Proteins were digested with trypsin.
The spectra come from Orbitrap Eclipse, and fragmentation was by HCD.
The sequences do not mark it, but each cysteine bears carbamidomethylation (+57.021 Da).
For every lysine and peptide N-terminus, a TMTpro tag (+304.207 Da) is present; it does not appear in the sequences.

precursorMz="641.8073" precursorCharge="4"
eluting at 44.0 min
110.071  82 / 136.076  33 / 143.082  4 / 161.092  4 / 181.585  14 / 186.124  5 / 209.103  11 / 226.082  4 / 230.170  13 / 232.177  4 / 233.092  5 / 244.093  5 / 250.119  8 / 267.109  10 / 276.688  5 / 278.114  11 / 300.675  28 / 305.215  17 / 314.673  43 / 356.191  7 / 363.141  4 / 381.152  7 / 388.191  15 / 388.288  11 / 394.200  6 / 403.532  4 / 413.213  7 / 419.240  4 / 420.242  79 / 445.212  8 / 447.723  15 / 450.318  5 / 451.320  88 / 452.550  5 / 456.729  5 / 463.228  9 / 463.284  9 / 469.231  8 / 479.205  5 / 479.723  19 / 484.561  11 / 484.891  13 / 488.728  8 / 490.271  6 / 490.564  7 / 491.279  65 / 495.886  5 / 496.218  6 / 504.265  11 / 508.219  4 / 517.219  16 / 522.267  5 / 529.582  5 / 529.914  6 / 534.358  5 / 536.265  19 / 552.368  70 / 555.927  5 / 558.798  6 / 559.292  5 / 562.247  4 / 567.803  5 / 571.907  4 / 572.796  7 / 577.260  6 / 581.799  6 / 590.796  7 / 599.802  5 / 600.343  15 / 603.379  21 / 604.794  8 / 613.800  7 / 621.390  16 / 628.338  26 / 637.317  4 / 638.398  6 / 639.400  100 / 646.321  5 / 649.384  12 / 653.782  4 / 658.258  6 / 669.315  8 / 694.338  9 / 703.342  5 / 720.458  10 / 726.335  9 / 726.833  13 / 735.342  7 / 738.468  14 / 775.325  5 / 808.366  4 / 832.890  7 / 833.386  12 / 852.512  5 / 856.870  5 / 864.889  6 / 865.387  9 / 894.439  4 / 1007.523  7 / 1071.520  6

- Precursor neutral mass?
  M = (m/z − 1.00728) × 4 = 2563.200 Da.

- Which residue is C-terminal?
  Lysine, K.

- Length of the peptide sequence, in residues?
  16 residues long.

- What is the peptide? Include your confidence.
  DAHM[+15.9949]NS[+79.9663]LHENYNVSTK
Posterior probability: 99%

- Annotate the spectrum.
  451.320 = y1, 552.368 = y2, 276.688 = y2^2+, 639.400 = y3, 738.468 = y4, 852.512 = y5, 420.242 = b1, 491.279 = b2, 628.338 = b3, 314.673 = b3^2+, 388.191 = b4^2+, 445.212 = b5^2+, 653.782 = b8^2+, 479.205 = b9^3+, 775.325 = b10^2+, 517.219 = b10^3+, 534.358 = y2-18, 621.390 = y3-18, 720.458 = y4-18, 479.723 = b6-98^2+, 1071.520 = b7-98, 536.265 = b7-98^2+, 604.794 = b8-98^2+, 669.315 = b9-98^2+, 726.335 = b10-98^2+, 864.889 = b12-98^2+, 463.284 = a2, 600.343 = a3, 209.103 = internal AH, 226.082 = internal EN-18, 244.093 = internal EN, 250.119 = internal NY-28, 267.109 = internal HE, 278.114 = internal NY, 363.141 = internal HEN-18, 381.152 = internal HEN, 110.071 = immonium H, 136.076 = immonium Y, 305.215 = whole tag, 726.833 = b10-98^2+ M+1, 865.387 = b12-98^2+ M+1

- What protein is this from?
  Uncharacterized protein (PF3D7_1140400, Q8IHW1), residues 25 to 40.